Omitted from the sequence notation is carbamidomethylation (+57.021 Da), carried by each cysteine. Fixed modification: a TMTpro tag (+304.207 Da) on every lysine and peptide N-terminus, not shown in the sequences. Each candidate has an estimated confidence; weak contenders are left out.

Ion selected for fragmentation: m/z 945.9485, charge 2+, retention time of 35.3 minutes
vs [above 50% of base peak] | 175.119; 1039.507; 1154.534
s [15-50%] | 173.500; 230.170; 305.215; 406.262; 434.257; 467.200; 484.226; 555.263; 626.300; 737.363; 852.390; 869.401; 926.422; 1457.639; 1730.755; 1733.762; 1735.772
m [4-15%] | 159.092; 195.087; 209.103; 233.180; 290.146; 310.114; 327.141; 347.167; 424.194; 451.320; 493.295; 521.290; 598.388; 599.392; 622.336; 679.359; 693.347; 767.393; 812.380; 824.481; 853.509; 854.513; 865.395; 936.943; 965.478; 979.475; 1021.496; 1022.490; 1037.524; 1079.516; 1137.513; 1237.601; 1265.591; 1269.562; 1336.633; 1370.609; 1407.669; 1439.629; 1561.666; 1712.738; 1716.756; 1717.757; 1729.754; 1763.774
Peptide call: ESTDDLGGWAAHGDR (0.99)
Molecular formula: C73[13C]7H120N22[15N]2O29; Precursor error: -0.2 ppm; Matched intensity: 70%; From protein: Reticulon-3 (Rtn3, Q6RJR6); Stretches of unproven order: none
Fragment annotation: 175.119 is y1, 290.146 is y2, 347.167 is y3, 484.226 is y4, 555.263 is y5, 626.300 is y6, 812.380 is y7, 869.401 is y8, 926.422 is y9, 1039.507 is y10, 1154.534 is y11, 1269.562 is y12, 1370.609 is y13, 1457.639 is y14, 434.257 is b1, 521.290 is b2, 622.336 is b3, 737.363 is b4, 852.390 is b5, 965.478 is b6, 1022.490 is b7, 1079.516 is b8, 1265.591 is b9, 1336.633 is b10, 1407.669 is b11, 467.200 is y4-NH3, 1021.496 is y10-H2O, 1137.513 is y11-NH3, 1439.629 is y14-H2O, 406.262 is a1, 493.295 is a2, 1237.601 is a9, 936.943 is parent-H2O++, 195.087 is internal HG, 209.103 is internal AH, 310.114 is internal HGD, 159.092 is immonium W, 305.215 is tag ion

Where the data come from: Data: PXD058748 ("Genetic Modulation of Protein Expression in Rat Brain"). The material is from Rattus norvegicus. Conditions of this sample: material: whole brain. The protease used was trypsin. Tandem mass spectra were obtained on Orbitrap Fusion by means of HCD fragmentation.